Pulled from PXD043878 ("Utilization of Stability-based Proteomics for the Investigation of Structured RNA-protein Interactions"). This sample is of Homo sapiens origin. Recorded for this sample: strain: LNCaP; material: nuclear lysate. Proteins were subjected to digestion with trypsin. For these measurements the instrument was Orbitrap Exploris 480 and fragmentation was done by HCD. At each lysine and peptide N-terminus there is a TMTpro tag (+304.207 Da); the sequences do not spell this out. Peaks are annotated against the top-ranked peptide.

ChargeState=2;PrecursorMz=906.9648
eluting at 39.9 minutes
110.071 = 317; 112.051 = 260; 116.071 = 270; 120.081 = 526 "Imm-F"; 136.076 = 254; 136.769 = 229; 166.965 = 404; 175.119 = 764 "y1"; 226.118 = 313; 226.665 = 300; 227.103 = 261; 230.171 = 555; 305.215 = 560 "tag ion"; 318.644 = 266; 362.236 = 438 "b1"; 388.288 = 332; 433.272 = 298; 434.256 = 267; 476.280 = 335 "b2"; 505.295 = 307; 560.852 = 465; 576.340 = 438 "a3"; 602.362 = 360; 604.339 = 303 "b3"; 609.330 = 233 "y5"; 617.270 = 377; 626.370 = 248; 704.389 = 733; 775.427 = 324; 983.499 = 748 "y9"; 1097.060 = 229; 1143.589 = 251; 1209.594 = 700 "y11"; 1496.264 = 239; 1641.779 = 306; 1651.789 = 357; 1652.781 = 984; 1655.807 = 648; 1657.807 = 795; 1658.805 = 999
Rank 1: GNQPEGSMVFTVSR [90%]
Modifications: only the fixed ones; Calculated mass: 1811.9161 Da; Error: -0.6 ppm; Explained intensity: 30%; From protein: E3 ubiquitin-protein ligase DTX3L (DTX3L, Q8TDB6); Location: 608-621; Protein's organism: Homo sapiens; Measured neutral mass: 1811.915 Da